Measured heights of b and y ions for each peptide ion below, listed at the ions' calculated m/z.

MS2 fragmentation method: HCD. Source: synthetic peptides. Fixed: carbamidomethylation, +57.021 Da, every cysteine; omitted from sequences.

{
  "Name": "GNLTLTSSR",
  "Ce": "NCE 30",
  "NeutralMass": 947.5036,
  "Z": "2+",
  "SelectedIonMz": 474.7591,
  "peak_list": [[172.072, 56, "b2"], [175.119, 4, "y1"], [262.151, 4, "y2"], [285.156, 11, "b3"], [349.183, 15, "y3"], [386.203, 7, "b4"], [450.231, 61, "y4"], [499.287, 1, "b5"], [563.315, 82, "y5"], [664.362, 100, "y6"], [777.446, 21, "y7"]]
}

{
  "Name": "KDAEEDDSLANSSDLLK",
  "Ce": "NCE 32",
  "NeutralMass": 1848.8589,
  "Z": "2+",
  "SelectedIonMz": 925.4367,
  "peak_list": [[147.113, 100, "y1"], [244.129, 61, "b2"], [260.197, 100, "y2"], [315.166, 42, "b3"], [373.281, 66, "y3"], [444.209, 37, "b4"], [445.672, 1, "b8^2"], [488.308, 31, "y4"], [502.214, 10, "b9^2"], [537.733, 9, "b10^2"], [573.251, 40, "b5"], [575.340, 39, "y5"], [594.754, 9, "b11^2"], [638.270, 25, "b12^2"], [662.372, 55, "y6"], [688.278, 58, "b6"], [739.300, 21, "b14^2"], [776.415, 64, "y7"], [795.842, 4, "b15^2"], [803.305, 61, "b7"], [847.452, 94, "y8"], [852.384, 3, "b16^2"], [890.337, 31, "b8"], [960.536, 31, "y9"], [1003.421, 66, "b9"], [1047.568, 64, "y10"], [1074.459, 64, "b10"], [1162.595, 48, "y11"], [1188.501, 24, "b11"], [1275.534, 9, "b12"], [1277.622, 52, "y12"], [1362.566, 4, "b13"], [1406.665, 43, "y13"], [1477.593, 55, "b14"], [1535.707, 18, "y14"], [1590.677, 21, "b15"], [1606.744, 27, "y15"], [1703.761, 15, "b16"], [1721.771, 27, "y16"]]
}

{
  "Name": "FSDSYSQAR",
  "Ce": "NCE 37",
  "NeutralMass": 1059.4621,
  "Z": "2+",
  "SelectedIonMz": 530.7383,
  "peak_list": [[175.119, 27, "y1"], [235.108, 23, "b2"], [246.156, 11, "y2"], [350.135, 5, "b3"], [374.215, 8, "y3"], [437.167, 2, "b4"], [461.247, 61, "y4"], [624.310, 43, "y5"], [711.342, 100, "y6"], [826.369, 100, "y7"], [913.401, 92, "y8"]]
}

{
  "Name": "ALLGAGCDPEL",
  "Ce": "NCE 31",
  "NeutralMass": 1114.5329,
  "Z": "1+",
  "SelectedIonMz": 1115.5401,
  "peak_list": [[185.128, 10, "b2"], [261.145, 5, "y2"], [355.234, 14, "b4"], [358.197, 100, "y3"], [426.271, 15, "b5"], [473.224, 24, "y4"], [483.293, 7, "b6"], [633.255, 5, "y5"], [643.323, 8, "b7"], [690.276, 7, "y6"], [758.350, 18, "b8"], [818.335, 14, "y8"], [931.419, 9, "y9"]]
}

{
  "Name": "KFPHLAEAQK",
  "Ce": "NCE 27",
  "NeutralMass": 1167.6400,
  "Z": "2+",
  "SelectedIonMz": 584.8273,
  "peak_list": [[147.113, 8, "y1"], [275.171, 2, "y2"], [276.171, 25, "b2"], [346.208, 6, "y3"], [398.719, 23, "y7^2"], [447.246, 93, "y8^2"], [447.745, 35, "b8^2"], [475.251, 3, "y4"], [510.282, 3, "b4"], [511.775, 8, "b9^2"], [520.780, 25, "y9^2"], [546.288, 10, "y5"], [623.366, 3, "b5"], [659.372, 12, "y6"], [694.404, 2, "b6"], [796.431, 8, "y7"], [823.446, 4, "b7"], [893.484, 100, "y8"], [894.483, 37, "b8"], [1022.542, 9, "b9"], [1040.552, 12, "y9"]]
}

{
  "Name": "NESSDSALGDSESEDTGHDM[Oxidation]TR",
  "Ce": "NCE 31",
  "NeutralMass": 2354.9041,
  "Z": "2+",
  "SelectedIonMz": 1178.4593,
  "peak_list": [[175.119, 25, "y1"], [244.093, 100, "b2"], [276.167, 23, "y2"], [331.125, 39, "b3"], [423.202, 53, "y3"], [533.184, 21, "b5"], [538.229, 46, "y4"], [620.216, 22, "b6"], [691.253, 42, "b7"], [732.309, 45, "y6"], [804.337, 32, "b8"], [833.357, 90, "y7"], [948.384, 50, "y8"], [976.385, 27, "b10"], [1077.427, 19, "y9"], [1164.459, 41, "y10"], [1380.533, 45, "y12"], [1552.582, 50, "y14"], [1665.666, 18, "y15"]]
}

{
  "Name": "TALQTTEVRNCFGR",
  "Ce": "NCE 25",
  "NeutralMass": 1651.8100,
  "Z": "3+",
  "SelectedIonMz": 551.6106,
  "peak_list": [[173.092, 37, "b2"], [286.176, 10, "b3"], [405.195, 2, "y6^2"], [414.235, 3, "b4"], [454.730, 8, "y7^2"], [515.282, 1, "b5"], [519.251, 4, "y8^2"], [569.775, 20, "y9^2"], [620.299, 90, "y10^2"], [684.328, 97, "y11^2"], [740.870, 100, "y12^2"], [776.388, 9, "y13^2"]]
}

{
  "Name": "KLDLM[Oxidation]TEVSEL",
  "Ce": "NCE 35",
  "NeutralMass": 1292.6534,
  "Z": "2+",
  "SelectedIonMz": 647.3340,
  "peak_list": [[132.102, 100, "y1"], [242.186, 7, "b2"], [261.145, 9, "y2"], [309.170, 8, "b5^2"], [348.177, 18, "y3"], [357.213, 16, "b3"], [359.694, 5, "b6^2"], [424.215, 5, "b7^2"], [470.297, 14, "b4"], [473.749, 1, "b8^2"], [517.265, 7, "b9^2"], [617.333, 26, "b5"], [718.380, 25, "b6"], [847.423, 76, "b7"], [946.491, 41, "b8"], [1033.523, 20, "b9"], [1162.566, 16, "b10"]]
}

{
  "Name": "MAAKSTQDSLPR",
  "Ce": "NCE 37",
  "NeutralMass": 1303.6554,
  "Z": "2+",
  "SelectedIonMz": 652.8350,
  "peak_list": [[175.119, 10, "y1"], [203.085, 28, "b2"], [272.172, 16, "y2"], [274.122, 10, "b3"], [385.256, 4, "y3"], [472.288, 42, "y4"], [489.249, 7, "b5"], [516.278, 19, "y9^2"], [551.796, 7, "y10^2"], [587.315, 15, "y5"], [715.373, 12, "y6"], [816.421, 34, "y7"], [903.453, 100, "y8"], [1031.548, 16, "y9"], [1102.585, 13, "y10"], [1173.622, 4, "y11"]]
}

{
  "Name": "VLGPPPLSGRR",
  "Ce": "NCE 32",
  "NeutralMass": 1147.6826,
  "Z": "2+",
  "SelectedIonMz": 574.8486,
  "peak_list": [[175.119, 18, "y1"], [213.160, 10, "b2"], [270.181, 9, "b3"], [343.209, 3, "y6^2"], [367.234, 3, "b4"], [388.242, 2, "y3"], [391.735, 13, "y7^2"], [440.262, 53, "y8^2"], [468.772, 100, "y9^2"], [475.274, 2, "y4"], [525.314, 33, "y10^2"], [588.358, 2, "y5"], [685.410, 12, "y6"], [782.463, 24, "y7"], [879.516, 4, "y8"], [936.537, 17, "y9"], [974.578, 7, "b10"], [1049.621, 1, "y10"]]
}

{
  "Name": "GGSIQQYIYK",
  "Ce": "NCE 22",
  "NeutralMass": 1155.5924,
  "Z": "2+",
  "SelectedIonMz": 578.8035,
  "peak_list": [[115.050, 2, "b2"], [147.113, 26, "y1"], [202.082, 15, "b3"], [310.176, 60, "y2"], [315.166, 28, "b4"], [421.724, 12, "y6^2"], [423.260, 19, "y3"], [443.225, 12, "b5"], [478.266, 30, "y7^2"], [521.782, 24, "y8^2"], [550.293, 4, "y9^2"], [571.283, 8, "b6"], [586.324, 29, "y4"], [714.382, 44, "y5"], [734.347, 7, "b7"], [842.441, 100, "y6"], [847.431, 14, "b8"], [955.525, 8, "y7"], [1010.494, 8, "b9"], [1042.557, 2, "y8"]]
}

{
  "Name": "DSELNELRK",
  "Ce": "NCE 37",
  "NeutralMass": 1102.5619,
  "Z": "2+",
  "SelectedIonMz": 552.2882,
  "peak_list": [[147.113, 7, "y1"], [203.066, 29, "b2"], [303.214, 10, "y2"], [330.195, 5, "y5^2"], [332.109, 25, "b3"], [386.737, 12, "y6^2"], [416.298, 33, "y3"], [445.193, 3, "b4"], [451.259, 5, "y7^2"], [494.775, 9, "y8^2"], [545.341, 23, "y4"], [659.383, 100, "y5"], [688.278, 1, "b6"], [772.468, 70, "y6"], [901.510, 25, "y7"], [957.464, 1, "b8"], [988.542, 2, "y8"]]
}

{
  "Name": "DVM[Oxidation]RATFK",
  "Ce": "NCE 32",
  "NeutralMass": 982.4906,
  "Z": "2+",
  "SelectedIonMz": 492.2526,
  "peak_list": [[147.113, 100, "y1"], [215.103, 26, "b2"], [294.181, 48, "y2"], [345.666, 4, "b6^2"], [385.205, 13, "y6^2"], [395.229, 9, "y3"], [434.739, 57, "y7^2"], [466.266, 4, "y4"], [518.239, 9, "b4"], [589.276, 13, "b5"], [622.367, 13, "y5"], [690.324, 57, "b6"], [769.403, 26, "y6"], [837.392, 48, "b7"]]
}